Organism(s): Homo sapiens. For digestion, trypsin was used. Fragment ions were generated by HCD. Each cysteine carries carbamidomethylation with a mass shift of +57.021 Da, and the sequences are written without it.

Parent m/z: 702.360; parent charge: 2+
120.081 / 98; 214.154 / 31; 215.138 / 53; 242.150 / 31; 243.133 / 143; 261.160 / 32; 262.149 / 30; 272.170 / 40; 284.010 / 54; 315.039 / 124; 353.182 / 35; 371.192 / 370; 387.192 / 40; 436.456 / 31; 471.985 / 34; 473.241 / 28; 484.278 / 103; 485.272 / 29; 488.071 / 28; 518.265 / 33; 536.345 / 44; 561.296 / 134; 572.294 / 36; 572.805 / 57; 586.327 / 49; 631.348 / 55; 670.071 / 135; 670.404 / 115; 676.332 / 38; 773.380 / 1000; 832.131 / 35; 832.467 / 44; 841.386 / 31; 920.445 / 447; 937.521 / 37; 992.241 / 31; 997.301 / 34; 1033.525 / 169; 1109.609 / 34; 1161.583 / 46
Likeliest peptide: LEQLFPDTSTPR (very likely, 90%)
Observed mass: 1402.705 Da; Order taken from the database: L1-E2, T8-T10, P11-R12
Assigned peaks:
120.081 / 98 = imm(F); 214.154 / 31 = internal QL-28; 215.138 / 53 = a2; 242.150 / 31 = internal QL; 243.133 / 143 = b2; 261.160 / 32 = internal LF; 262.149 / 30 = ?; 272.170 / 40 = y2; 284.010 / 54 = ?; 315.039 / 124 = ?; 353.182 / 35 = b3-18; 371.192 / 370 = b3; 387.192 / 40 = y7^2; 436.456 / 31 = ?; 471.985 / 34 = ?; 473.241 / 28 = internal LFPD; 484.278 / 103 = b4; 485.272 / 29 = ?; 488.071 / 28 = ?; 518.265 / 33 = ?; 536.345 / 44 = ?; 561.296 / 134 = y5; 572.294 / 36 = y10-18^2; 572.805 / 57 = ?; 586.327 / 49 = ?; 631.348 / 55 = b5; 670.071 / 135 = ?; 670.404 / 115 = ?; 676.332 / 38 = y6; 773.380 / 1000 = y7; 832.131 / 35 = ?; 832.467 / 44 = ?; 841.386 / 31 = ?; 920.445 / 447 = y8; 937.521 / 37 = ?; 992.241 / 31 = ?; 997.301 / 34 = ?; 1033.525 / 169 = y9; 1109.609 / 34 = ?; 1161.583 / 46 = y10